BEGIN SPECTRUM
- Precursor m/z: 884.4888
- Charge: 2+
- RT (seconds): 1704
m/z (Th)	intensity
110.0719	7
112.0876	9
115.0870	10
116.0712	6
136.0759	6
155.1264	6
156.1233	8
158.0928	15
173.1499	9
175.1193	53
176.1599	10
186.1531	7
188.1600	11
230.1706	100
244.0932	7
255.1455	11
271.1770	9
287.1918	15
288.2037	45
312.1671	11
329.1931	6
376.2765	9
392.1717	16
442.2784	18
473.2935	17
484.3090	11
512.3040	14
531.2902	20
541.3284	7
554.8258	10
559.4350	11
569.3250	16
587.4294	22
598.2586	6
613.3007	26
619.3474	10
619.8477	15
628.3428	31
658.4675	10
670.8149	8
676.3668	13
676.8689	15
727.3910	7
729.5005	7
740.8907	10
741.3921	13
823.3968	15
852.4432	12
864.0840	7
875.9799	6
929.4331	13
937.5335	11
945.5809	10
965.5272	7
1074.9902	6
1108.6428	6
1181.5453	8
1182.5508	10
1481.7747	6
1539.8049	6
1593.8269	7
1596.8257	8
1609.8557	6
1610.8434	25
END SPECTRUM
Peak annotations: 175.12 -> y1; 288.20 -> y2; 531.29 -> y4; 823.40 -> y6; 1181.55 -> y10; 587.43 -> b1; 658.47 -> b2; 729.50 -> b3; 945.58 -> b5; 473.29 -> b5^2+; 1108.64 -> b6; 554.83 -> b6^2+; 619.35 -> b7^2+; 676.37 -> b8^2+; 740.89 -> b9^2+; 158.09 -> y1-NH3; 271.18 -> y2-NH3; 559.44 -> a1; 875.98 -> prec-NH3^2+; 112.09 -> imm. R-NH3; 136.08 -> imm. Y; 230.17 -> intact tag; 619.85 -> b7^2+ M+1; 676.87 -> b8^2+ M+1; 741.39 -> b9^2+ M+1; 1182.55 -> y10 M+1
Peptide: [TMT6plex]-K[TMT6plex]AASEYENEIR (confident, 99%)
Elemental formula: C71[13C]8H128N18[15N]2O25 | Share of listed intensity explained: 53% | Bonds covered: 9 of 10 | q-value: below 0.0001 | Source protein: Sarcolemmal membrane-associated protein (Slmap, Q3URD3) | Observed mass: 1766.963 Da

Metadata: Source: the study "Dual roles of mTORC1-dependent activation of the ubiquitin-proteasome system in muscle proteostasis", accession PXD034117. Sample: Mus musculus. Experimental condition: material: skeletal muscle. The protease here was trypsin. The peptides were measured on Q Exactive HF.